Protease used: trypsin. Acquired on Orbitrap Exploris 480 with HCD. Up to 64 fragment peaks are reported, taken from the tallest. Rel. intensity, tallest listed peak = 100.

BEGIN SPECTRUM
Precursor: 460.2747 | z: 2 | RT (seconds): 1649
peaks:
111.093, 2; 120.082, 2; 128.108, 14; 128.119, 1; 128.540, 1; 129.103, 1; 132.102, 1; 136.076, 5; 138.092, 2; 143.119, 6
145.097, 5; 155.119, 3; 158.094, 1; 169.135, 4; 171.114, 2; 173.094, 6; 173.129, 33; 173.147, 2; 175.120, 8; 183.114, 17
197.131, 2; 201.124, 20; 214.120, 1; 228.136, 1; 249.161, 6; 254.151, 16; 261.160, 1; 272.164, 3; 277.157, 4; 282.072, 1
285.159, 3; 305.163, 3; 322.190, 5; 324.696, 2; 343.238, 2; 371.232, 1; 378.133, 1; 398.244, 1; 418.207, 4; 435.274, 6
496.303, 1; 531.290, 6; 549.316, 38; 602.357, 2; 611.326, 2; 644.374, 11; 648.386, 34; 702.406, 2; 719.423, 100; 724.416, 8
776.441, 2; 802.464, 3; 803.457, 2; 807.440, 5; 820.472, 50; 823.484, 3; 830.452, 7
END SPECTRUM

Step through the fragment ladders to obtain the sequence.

For precursor m/z 460.2747 and charge 2+: neutral mass 918.535 Da.

y-ion ladder, read starting at the C-terminus, from H2O plus a proton (19.018):
y1 175.120: +156.102 = R
y2 322.190: +147.070 = F
y3 435.274: +113.084 = L/I
y4 549.316: +114.042 = N
y5 648.386: +99.070 = V
y6 719.423: +71.037 = A
y7 820.472: +101.049 = T
Delta (MH+ - last y): 99.07 = V

b fragments, read from the N-terminus, starting with one proton (1.007):
b2 201.124: +200.117 = maybe L/I + S, or T + V; order not shown
b3 272.164: +71.040 = A
b4 371.232: +99.068 = V

Result: VTAVNIFR, 918.529 Da (calculated). The mass differences alone cannot distinguish L from I.

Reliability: very high
Peak annotations:
ion	m/z
y(6)	719.423
y(7)	820.472
y(4)	549.316
y(5)	648.386
a(2)	173.129
b(2)	201.124
b(2)-H2O	183.114
b(3)-H2O	254.151
y(1)	175.120
AV-CO internal	143.119
TA internal	173.094
y(3)	435.274
TA-CO internal	145.097
y(2)	322.190
AVN internal	285.159
b(3)	272.164
y(2)-NH3	305.163
y(7)-H2O	802.464
y(5)(2+)	324.696
AV internal	171.114
a(4)	343.238
immonium F	120.082
NI internal	228.136
VN internal	214.120
AVNI internal	398.244
y(1)-NH3	158.094
b(4)	371.232
IF internal	261.160
Probably co-isolated: IYLLGEGR [z=2] - b(2) 277.157, y(4) 418.207, y(5) 531.290, y(6) 644.374, y(7) 807.440